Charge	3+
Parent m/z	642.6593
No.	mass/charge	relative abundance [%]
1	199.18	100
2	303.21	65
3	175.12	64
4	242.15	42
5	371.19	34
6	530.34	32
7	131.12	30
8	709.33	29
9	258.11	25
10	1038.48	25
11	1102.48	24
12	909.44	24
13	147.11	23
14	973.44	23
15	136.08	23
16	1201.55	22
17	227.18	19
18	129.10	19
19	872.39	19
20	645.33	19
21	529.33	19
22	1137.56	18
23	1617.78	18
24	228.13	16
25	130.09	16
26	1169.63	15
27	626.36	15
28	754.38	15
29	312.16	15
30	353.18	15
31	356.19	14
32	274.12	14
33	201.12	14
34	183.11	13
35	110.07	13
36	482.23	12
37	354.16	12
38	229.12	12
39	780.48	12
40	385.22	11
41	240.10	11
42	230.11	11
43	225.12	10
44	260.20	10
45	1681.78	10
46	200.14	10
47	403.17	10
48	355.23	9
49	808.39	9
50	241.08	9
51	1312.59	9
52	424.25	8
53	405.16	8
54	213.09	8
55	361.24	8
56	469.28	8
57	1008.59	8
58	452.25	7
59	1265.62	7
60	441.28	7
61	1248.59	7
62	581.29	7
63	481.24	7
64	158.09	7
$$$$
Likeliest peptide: IIQELQVETYGSM(+15.99)DKR 99%
Molecular formula: C82H136N22O29S
Calculated mass: 1924.9564 Da
Error: -0.2 ppm
Precursor neutral mass: 1924.956 Da
Annotation:
ion	m/z
Imm-Y	136.08
y1-NH3	158.09
y1	175.12
a2	199.18
b2	227.18
y2	303.21
int IQE-H2O	353.18
b3	355.23
int IQE	371.19
y6-CH4SO	645.33
y6	709.33
y7-CH4SO	808.39
y7	872.39
y8-CH4SO	909.44
y8	973.44
y9-CH4SO	1038.48
y9	1102.48
y10-CH4SO	1137.56
y10	1201.55
y11-CH4SO	1265.62
y11-NH3	1312.59
y14-H2O	1681.78

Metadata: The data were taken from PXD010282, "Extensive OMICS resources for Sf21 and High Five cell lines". Organisms in this study: Spodoptera frugiperda and Trichoplusia ni. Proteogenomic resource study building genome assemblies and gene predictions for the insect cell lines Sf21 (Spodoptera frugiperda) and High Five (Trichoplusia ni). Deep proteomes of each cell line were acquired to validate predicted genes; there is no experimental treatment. Experimental condition: strain: Sf21; material: cells; extract: tryptic peptides, high pH reversed-phase prefractionated; method: MaxQuant Andromeda peak list, HCD FTMS. Proteins were subjected to digestion with trypsin. The software merged each recognised isotope cluster into one peak at charge 1.